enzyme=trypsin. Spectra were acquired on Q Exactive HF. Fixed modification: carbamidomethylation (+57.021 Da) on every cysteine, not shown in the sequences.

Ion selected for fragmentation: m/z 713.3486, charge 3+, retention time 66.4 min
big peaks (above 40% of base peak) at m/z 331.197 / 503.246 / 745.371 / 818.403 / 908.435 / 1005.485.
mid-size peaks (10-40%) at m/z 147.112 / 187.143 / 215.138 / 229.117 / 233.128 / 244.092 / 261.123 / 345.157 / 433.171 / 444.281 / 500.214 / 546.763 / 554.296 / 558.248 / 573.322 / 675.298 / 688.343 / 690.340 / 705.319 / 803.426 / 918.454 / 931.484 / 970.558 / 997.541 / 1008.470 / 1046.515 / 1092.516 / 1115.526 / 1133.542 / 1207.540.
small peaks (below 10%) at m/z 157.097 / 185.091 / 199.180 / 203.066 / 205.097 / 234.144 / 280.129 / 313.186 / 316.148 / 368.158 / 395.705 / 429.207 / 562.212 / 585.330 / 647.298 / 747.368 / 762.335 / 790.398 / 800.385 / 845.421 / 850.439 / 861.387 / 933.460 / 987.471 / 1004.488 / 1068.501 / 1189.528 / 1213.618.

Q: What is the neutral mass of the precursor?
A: The calculation (m/z − 1.00728) × 3 returns 2137.024 Da.

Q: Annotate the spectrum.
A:
147.112  y1
157.097  y3-H2O(2+)
185.091  int(SP)
203.066  int(DS)
229.117  int(LD)
233.128  int(PY-CO)
234.144  y2
244.092  b3
261.123  int(PY)
313.186  y3-H2O
316.148  int(LDS)
331.197  y3
429.207  b5
433.171  int(PYGD)
444.281  y4
503.246  y9(2+)
546.763  y10(2+)
558.248  b6
562.212  int(PYGDE)
573.322  y5
675.298  int(PYGDEL)
688.343  y6
705.319  b7
745.371  y7
800.385  b8-H2O
818.403  b8
908.435  y8
931.484  b9
987.471  y9-H2O
1005.485  y9
1046.515  b10
1092.516  y10
1115.526  b11-H2O
1133.542  b11
1189.528  y11-H2O
1207.540  y11

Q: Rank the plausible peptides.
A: GADGKEFLLDSPYGDELPSK
Chance of being right: 0.99
Could also be: none found

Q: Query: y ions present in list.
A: y1, y2, y3, y4, y5, y6, y7, y8, y9, y10 and y11.

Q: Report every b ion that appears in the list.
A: b3, b5, b6, b7, b8, b9, b10 and b11.

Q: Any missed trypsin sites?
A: The chain stayed uncut after K5, which makes 1.